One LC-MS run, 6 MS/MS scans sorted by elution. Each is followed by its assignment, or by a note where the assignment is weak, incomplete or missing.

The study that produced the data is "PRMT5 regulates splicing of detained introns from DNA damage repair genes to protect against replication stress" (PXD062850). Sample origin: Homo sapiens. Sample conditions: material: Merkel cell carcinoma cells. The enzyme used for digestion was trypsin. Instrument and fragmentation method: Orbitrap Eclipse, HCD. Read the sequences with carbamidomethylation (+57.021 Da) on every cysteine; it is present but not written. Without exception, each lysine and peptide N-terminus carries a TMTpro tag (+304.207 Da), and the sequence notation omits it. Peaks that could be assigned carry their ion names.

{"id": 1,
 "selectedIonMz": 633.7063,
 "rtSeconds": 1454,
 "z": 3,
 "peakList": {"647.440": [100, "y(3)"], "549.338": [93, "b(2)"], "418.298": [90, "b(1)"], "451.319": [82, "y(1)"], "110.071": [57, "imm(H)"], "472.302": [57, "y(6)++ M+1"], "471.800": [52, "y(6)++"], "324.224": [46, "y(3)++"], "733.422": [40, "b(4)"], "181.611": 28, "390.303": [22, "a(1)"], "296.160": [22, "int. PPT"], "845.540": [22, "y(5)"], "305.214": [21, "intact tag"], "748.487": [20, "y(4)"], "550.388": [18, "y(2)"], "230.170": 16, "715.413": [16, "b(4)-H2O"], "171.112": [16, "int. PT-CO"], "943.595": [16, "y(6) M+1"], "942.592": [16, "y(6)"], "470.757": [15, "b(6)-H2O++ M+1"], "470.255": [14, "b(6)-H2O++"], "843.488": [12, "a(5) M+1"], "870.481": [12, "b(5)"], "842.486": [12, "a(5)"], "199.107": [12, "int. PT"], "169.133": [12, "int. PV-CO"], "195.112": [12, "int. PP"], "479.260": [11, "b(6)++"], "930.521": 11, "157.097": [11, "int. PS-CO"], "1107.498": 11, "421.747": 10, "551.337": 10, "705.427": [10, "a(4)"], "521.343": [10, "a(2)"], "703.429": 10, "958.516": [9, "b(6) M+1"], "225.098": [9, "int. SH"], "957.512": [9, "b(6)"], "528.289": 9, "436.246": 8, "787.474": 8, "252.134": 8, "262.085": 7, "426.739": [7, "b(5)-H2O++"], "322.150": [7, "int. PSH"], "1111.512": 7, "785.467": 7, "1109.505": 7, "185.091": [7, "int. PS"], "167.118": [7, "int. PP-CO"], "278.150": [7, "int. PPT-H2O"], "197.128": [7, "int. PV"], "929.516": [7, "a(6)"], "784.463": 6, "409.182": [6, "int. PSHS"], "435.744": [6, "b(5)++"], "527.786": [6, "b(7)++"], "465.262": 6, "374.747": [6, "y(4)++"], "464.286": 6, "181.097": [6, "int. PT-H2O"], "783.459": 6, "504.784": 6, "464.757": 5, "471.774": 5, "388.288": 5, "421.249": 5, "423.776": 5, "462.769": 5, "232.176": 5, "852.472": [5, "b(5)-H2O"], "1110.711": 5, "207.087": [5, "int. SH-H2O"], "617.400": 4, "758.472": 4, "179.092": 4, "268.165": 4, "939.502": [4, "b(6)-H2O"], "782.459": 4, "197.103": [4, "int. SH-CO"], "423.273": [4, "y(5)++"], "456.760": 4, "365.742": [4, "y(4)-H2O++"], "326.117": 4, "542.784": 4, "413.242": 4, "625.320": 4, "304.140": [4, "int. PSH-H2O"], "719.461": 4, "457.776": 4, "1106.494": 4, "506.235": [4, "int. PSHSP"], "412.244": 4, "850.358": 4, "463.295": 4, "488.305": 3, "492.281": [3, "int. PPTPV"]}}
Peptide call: LMPSHSPPTPVK
Probability: 99%
Chemical formula: C74[13C]14H145N17[15N]4O22S; Theoretical neutral mass: 1898.0945 Da; Mass error: +1.4 ppm; Explained intensity: 79%; Order not shown by the fragments: P3-S4

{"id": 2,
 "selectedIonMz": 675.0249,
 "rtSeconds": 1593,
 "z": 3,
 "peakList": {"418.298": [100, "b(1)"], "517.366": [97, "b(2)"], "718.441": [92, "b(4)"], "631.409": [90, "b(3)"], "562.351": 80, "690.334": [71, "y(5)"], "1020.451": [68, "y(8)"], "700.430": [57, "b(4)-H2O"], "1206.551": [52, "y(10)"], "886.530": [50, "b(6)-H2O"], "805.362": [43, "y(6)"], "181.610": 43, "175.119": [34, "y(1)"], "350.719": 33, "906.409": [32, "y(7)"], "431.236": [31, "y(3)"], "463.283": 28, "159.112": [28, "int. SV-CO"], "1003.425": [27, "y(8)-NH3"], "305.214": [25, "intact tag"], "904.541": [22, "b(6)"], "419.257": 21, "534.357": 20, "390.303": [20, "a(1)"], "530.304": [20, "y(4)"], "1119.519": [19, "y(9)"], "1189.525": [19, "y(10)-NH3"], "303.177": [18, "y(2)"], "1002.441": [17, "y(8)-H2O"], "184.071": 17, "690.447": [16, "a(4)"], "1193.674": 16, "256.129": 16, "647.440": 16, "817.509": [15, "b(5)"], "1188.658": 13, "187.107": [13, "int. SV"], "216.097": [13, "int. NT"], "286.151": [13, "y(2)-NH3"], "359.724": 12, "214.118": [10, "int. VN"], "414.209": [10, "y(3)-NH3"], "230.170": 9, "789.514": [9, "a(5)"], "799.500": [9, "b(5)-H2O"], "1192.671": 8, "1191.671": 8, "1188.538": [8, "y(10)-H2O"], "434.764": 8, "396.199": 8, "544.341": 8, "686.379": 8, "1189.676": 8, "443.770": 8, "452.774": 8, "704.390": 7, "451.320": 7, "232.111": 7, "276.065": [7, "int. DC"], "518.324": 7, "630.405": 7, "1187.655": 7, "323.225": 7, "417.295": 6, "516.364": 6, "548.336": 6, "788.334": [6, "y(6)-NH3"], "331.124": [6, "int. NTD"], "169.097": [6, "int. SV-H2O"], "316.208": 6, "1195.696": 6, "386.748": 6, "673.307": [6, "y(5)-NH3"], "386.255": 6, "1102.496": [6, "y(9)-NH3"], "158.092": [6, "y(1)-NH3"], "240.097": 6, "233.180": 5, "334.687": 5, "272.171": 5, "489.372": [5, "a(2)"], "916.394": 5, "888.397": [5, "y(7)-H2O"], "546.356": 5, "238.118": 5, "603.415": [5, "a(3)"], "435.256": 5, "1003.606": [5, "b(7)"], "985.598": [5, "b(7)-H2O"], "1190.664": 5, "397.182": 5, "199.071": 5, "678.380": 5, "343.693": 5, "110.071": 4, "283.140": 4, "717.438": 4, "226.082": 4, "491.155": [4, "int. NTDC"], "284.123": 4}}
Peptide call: LVNSVSVNTDCVQQR
Probability: 99%
Chemical formula: C77[13C]7H144N24[15N]2O29S; Theoretical neutral mass: 2022.0489 Da; Mass error: +2.0 ppm; Explained intensity: 68%; Order not shown by the fragments: none

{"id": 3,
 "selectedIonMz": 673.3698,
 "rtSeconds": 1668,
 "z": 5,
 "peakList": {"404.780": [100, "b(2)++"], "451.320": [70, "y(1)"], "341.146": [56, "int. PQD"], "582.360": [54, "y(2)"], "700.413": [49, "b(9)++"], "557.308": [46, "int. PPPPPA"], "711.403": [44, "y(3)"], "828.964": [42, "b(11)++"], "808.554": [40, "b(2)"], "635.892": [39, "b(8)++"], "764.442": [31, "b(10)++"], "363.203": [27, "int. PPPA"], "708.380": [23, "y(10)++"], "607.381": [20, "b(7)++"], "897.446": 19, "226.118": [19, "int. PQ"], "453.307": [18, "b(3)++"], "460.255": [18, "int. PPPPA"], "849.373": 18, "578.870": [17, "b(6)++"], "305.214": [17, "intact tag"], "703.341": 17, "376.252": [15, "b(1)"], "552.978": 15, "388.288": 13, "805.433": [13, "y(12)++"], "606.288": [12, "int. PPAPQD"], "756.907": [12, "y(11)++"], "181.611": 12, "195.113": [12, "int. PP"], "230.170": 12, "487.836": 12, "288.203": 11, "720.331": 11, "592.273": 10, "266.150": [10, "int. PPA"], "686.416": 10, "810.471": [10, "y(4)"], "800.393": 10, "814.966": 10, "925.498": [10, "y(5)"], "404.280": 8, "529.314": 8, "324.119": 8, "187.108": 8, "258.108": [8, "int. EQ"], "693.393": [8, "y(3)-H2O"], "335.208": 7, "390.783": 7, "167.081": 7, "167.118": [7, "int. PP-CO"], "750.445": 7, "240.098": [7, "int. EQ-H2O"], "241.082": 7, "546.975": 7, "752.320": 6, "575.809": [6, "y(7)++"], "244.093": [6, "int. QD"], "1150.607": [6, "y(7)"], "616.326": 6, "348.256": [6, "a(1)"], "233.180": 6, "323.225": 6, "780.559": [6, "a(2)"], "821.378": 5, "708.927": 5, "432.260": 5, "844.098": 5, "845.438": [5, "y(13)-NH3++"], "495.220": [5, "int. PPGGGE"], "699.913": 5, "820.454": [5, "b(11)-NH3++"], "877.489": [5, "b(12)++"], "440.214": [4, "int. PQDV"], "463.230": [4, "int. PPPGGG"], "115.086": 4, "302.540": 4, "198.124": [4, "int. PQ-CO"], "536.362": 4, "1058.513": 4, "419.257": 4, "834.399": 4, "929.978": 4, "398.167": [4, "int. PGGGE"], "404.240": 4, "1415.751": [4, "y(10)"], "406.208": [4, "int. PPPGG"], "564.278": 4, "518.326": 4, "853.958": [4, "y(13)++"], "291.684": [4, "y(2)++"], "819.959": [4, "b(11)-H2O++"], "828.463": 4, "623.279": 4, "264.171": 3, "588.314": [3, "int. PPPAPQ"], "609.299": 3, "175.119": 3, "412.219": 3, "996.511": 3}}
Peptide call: AKPPPGGGEQEPPPPPAPQDVEMK
Probability: 99%
Chemical formula: C132[13C]21H243N31[15N]6O44S; Theoretical neutral mass: 3361.8162 Da; Mass error: -1.1 ppm; Explained intensity: 72%; Order not shown by the fragments: P4-G6, P15-A17, P18-Q19

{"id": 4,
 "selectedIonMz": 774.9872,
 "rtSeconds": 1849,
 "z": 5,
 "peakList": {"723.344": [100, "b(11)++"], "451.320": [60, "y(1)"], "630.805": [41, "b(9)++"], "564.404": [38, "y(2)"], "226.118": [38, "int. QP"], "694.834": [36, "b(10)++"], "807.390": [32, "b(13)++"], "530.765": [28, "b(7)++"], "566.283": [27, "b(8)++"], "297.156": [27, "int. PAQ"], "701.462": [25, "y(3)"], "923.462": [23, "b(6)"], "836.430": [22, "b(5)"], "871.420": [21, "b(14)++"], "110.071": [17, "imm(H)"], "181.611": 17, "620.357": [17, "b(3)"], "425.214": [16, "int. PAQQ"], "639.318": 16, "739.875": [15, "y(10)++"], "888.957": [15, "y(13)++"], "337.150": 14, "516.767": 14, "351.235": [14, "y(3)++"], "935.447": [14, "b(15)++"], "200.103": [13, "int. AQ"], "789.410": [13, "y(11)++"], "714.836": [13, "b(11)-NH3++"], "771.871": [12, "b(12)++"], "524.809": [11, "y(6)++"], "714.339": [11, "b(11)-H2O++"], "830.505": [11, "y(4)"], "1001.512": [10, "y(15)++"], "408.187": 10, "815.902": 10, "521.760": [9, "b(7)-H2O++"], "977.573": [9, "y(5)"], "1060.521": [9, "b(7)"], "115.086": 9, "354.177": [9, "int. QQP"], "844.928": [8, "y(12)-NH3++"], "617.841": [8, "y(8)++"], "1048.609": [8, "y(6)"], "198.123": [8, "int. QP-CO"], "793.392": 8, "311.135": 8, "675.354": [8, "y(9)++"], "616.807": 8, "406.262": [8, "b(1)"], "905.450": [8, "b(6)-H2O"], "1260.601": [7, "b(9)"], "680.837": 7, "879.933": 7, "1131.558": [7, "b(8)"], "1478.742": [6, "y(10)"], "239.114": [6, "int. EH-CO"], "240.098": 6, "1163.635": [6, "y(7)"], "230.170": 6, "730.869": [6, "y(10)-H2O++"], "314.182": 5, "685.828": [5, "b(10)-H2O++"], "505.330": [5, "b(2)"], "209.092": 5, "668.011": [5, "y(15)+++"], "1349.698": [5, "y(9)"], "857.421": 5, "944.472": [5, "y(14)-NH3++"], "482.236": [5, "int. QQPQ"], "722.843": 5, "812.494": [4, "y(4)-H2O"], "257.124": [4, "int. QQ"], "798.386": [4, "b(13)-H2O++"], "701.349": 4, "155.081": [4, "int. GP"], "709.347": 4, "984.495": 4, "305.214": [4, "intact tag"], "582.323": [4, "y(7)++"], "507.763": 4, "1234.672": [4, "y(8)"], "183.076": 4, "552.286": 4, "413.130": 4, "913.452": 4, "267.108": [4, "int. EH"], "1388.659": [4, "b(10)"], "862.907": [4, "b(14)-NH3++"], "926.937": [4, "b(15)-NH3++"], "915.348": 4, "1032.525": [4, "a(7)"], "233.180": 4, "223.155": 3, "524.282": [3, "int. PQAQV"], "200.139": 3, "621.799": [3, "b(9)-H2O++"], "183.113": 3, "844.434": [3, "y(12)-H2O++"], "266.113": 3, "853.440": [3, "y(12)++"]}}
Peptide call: TVDTDSHAEQGPAQQPQAQVEDADAFEHIK
Probability: 99%
Chemical formula: C153[13C]14H258N42[15N]4O59; Theoretical neutral mass: 3869.8953 Da; Mass error: +1.1 ppm; Explained intensity: 82%; Order not shown by the fragments: T4-D5, P16-Q17

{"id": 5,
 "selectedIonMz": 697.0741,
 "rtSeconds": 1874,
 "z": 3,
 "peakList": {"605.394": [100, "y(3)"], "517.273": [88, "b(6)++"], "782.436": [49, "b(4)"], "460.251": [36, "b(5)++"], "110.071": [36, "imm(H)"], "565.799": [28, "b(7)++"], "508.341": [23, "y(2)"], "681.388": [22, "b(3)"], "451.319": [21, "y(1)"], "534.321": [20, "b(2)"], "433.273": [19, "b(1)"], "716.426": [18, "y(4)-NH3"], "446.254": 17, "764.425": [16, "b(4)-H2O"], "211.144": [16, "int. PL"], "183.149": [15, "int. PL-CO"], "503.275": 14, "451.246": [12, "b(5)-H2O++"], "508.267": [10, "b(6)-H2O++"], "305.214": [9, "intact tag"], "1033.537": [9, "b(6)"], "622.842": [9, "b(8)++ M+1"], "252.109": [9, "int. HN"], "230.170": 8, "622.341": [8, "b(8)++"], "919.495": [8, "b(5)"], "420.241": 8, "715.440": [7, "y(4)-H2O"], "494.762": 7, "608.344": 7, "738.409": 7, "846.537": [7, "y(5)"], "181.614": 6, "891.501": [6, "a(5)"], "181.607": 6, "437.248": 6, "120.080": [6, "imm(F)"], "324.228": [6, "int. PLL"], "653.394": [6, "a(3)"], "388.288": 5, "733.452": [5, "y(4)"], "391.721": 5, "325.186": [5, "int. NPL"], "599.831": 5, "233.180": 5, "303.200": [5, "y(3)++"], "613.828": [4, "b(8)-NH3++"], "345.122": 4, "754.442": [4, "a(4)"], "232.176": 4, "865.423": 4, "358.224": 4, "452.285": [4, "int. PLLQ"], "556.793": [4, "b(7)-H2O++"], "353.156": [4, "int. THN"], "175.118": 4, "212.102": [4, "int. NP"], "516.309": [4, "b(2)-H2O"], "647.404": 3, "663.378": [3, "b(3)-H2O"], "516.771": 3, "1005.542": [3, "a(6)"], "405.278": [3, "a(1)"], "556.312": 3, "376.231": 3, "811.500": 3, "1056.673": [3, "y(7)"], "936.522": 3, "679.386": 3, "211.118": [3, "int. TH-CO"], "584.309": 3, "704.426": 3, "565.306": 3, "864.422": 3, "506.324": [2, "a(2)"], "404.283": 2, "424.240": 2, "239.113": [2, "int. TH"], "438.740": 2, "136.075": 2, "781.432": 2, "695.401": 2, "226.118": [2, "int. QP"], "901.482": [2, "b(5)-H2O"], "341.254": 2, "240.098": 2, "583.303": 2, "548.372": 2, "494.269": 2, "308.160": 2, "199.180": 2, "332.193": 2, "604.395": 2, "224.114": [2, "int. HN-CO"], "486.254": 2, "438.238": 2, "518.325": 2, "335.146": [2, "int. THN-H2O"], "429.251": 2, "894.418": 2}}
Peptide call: QTFTHNPLLQPGK
Probability: 99%
Chemical formula: C83[13C]14H155N21[15N]4O25; Theoretical neutral mass: 2088.1977 Da; Mass error: +1.3 ppm; Explained intensity: 78%; Order not shown by the fragments: none

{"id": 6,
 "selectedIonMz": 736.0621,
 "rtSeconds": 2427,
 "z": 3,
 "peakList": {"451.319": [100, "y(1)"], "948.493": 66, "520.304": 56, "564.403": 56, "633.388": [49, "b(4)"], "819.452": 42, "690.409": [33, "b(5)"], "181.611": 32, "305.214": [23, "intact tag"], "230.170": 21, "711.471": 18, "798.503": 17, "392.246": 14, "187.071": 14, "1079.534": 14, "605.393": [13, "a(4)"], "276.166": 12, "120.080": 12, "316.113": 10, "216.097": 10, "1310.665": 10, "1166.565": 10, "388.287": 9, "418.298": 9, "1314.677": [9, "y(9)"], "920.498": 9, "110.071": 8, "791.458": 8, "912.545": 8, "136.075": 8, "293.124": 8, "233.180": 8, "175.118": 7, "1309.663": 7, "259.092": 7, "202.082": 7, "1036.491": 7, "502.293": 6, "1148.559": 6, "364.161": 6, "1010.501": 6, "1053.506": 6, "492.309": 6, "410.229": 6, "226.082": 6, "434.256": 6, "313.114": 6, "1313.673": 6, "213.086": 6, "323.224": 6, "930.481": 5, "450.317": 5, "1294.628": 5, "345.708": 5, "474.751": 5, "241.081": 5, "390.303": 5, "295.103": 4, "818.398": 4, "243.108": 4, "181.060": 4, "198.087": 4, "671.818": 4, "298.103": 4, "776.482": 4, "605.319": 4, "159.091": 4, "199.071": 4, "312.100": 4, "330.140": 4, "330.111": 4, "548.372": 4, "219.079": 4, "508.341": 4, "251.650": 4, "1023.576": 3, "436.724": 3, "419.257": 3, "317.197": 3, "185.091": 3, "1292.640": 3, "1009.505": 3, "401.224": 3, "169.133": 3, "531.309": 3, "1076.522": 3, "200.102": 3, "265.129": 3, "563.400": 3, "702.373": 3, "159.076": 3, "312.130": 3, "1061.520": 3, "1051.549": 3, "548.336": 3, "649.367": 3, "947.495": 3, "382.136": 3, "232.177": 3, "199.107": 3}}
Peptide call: ALGSGMAVDCSTLTSK
Probability: 50%